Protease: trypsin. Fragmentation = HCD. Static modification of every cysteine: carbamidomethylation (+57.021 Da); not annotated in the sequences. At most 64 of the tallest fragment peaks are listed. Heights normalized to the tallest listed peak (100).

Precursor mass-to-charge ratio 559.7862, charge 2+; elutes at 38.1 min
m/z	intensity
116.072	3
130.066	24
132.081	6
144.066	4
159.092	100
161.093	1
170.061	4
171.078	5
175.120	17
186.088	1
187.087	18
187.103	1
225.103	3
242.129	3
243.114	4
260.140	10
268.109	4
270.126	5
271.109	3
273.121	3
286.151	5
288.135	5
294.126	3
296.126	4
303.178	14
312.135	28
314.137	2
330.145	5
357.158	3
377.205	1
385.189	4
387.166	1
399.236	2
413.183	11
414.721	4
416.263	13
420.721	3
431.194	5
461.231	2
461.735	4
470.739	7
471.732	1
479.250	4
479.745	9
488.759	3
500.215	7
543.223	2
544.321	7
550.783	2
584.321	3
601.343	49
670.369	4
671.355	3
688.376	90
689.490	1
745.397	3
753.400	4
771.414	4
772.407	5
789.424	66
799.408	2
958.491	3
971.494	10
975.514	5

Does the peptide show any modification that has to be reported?
Yes. Present: acetylation on the N-terminus.

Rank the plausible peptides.
#1 (ac)-TWTSGQLQR - 99%

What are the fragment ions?
175.120 y1
303.178 y2
416.263 y3
544.321 y4
601.343 y5
688.376 y6
789.424 y7
144.066 b1
330.145 b2
431.194 b3
286.151 y2-NH3
399.236 y3-NH3
584.321 y5-NH3
670.369 y6-H2O
671.355 y6-NH3
771.414 y7-H2O
479.250 y8-H2O²⁺
479.745 y8-NH3²⁺
312.135 b2-H2O
413.183 b3-H2O
500.215 b4-H2O
116.072 a1
550.783 precursor-H2O²⁺
186.088 internal GQ
260.140 internal WT-CO
270.126 internal WT-H2O
273.121 internal SGQ
288.135 internal WT
159.092 immonium W

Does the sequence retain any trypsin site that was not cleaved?
The peptide contains none.

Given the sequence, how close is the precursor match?
Theory gives m/z 559.7831; the error is then +5.6 ppm.

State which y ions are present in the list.
y1, y2, y3, y4, y5, y6 and y7.

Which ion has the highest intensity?
The peak at m/z 159.092 comes from immonium W, that is, the immonium ion of tryptophan.